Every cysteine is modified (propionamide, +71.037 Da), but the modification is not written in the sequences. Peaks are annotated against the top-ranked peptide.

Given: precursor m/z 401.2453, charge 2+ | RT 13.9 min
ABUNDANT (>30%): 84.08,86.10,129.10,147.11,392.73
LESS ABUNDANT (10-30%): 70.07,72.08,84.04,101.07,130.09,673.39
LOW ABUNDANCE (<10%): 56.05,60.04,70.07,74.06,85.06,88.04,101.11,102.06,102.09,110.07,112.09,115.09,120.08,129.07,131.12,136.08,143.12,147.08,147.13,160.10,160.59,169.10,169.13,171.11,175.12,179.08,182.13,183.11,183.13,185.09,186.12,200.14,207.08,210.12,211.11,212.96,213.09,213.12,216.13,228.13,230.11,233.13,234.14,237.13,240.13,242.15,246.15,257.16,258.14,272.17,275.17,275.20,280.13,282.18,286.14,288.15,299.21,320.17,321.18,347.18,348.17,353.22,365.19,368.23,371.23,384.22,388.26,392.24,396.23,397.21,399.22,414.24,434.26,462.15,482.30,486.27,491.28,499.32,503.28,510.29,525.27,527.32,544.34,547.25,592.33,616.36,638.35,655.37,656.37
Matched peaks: 84.08 (immonium K-NH3) | 129.10 (y1-H2O) | 392.73 (parent-NH3++) | 86.10 (immonium L/I) | 147.11 (y1) | 673.39 (y6) | 130.09 (y1-NH3) | 84.04 (immonium Q-NH3) | 101.07 (immonium Q) | 414.24 (b4) | 388.26 (y3) | 286.14 (int(GLD)) | 397.21 (b4-NH3) | 258.14 (y2-NH3) | 275.17 (y2) | 527.32 (b5) | 101.11 (a1) | 371.23 (y3-NH3) | 396.23 (b4-H2O) | 503.28 (y4) | 169.10 (b2-NH3) | 638.35 (b6-NH3) | 257.16 (y2-H2O) | 399.22 (int(GLDI)) | 656.37 (y6-NH3) | 510.29 (b5-NH3) | 88.04 (immonium D) | 486.27 (y4-NH3) | 616.36 (y5) | 655.37 (b6) | 499.32 (a5) | 282.18 (b3-NH3) | 186.12 (b2) | 299.21 (b3) | 392.24 (parent-H2O++)
Call: KGLDIQK
Probability correct: 99%
PTMs: none
Monoisotopic mass: 800.4756 Da
Precursor error: +0.6 ppm
Share of listed intensity explained: 71%
Cleavages seen: 6 of 6
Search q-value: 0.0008
Observed mass: 800.476 Da
Cleavage: one end was not made by the enzyme
Residues whose order the peaks leave open: none

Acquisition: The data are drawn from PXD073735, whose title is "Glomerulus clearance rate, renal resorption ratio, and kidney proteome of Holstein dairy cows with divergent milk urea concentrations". organism=Bos taurus. Recorded for this sample: strain: German Holstein; material: kidney cortex and medulla; medium: total mixed ration, 15% crude protein. Digestion of the proteins employed trypsin. MS instrument: Q Exactive HF.